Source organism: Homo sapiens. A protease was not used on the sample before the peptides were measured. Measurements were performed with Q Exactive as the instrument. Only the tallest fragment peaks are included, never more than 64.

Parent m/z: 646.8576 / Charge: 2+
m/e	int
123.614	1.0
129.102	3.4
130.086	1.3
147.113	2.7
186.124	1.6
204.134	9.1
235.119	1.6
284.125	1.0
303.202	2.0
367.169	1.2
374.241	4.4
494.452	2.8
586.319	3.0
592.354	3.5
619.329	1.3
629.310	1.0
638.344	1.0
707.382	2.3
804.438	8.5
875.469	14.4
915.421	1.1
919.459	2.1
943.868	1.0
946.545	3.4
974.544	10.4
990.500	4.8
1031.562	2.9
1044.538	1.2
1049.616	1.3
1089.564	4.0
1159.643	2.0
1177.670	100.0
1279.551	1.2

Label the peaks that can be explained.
[(147.113, "y1 +K"), (204.134, "y2 +G"), (303.202, "y3 +V"), (374.241, "y4 +A"), (586.319, "y6 +PD"), (1177.670, "y12"), (707.382, "b7"), (804.438, "b8 +P"), (919.459, "b9 +D"), (990.500, "b10 +A"), (1089.564, "b11 +V"), (129.102, "y1-H2O"), (130.086, "y1-NH3"), (186.124, "y2-H2O"), (284.125, "int. PDA"), (592.354, "int. PPRAAV")]

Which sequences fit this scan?
DPPRAAVPDAVGK (prob. 0.99)